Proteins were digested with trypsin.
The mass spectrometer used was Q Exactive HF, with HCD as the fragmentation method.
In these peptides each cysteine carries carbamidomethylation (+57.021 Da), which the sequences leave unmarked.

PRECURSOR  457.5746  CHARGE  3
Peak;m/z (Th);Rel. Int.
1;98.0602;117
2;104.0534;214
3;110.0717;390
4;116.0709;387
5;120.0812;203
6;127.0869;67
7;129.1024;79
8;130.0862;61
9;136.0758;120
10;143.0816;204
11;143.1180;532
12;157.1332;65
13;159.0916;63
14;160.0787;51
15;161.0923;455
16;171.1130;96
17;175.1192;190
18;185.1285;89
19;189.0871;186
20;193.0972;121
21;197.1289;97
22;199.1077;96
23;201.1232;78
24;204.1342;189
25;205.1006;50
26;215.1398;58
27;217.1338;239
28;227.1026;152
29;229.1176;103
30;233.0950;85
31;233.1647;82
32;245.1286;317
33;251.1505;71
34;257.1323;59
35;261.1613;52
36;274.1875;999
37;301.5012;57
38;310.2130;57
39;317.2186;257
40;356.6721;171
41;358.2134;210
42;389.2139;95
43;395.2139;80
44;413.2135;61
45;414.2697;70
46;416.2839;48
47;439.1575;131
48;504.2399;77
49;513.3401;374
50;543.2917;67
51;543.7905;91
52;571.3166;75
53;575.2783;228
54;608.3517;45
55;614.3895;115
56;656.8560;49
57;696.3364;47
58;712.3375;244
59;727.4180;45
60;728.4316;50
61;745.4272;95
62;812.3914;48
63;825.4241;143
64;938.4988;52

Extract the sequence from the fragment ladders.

With a charge of 3+, the precursor at m/z 457.5746 amounts to 1369.702 Da as a neutral molecule.

y series from the C-terminal end, starting value H2O + H+ (19.018):
y1 175.1192: +156.1014 = R
y2 274.1875: +99.0683 = V
y3 389.2139: +115.0264 = D
y4 504.2399: +115.0260 = D
y5 575.2783: +71.0384 = A
y6 712.3375: +137.0592 = H
y7 825.4241: +113.0866 = L/I
y8 938.4988: +113.0747 = L/I
Mass difference, last y ion to MH+: 432.21 = a gap, left open

Together the steps give [432.21]LLHADDVR, with each open stretch written as its mass. L is written for L/I.

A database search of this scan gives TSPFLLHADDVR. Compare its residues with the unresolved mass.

The gap of 432.21 is TSPF, calculated 432.201.
Peptide mass: 1369.699 Da (calculated).

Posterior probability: 99%
Peak assignments: 175.1192 [y1], 274.1875 [y2], 389.2139 [y3], 504.2399 [y4], 575.2783 [y5], 712.3375 [y6], 356.6721 [y6²⁺], 825.4241 [y7], 413.2135 [y7²⁺], 938.4988 [y8], 543.2917 [y9²⁺], 189.0871 [b2], 161.0923 [a2], 358.2134 [internal PFL], 439.1575 [internal HADD], 608.3517 [internal PFLLH], 110.0717 [imm H], 120.0812 [imm F], 543.7905 [y9²⁺+i]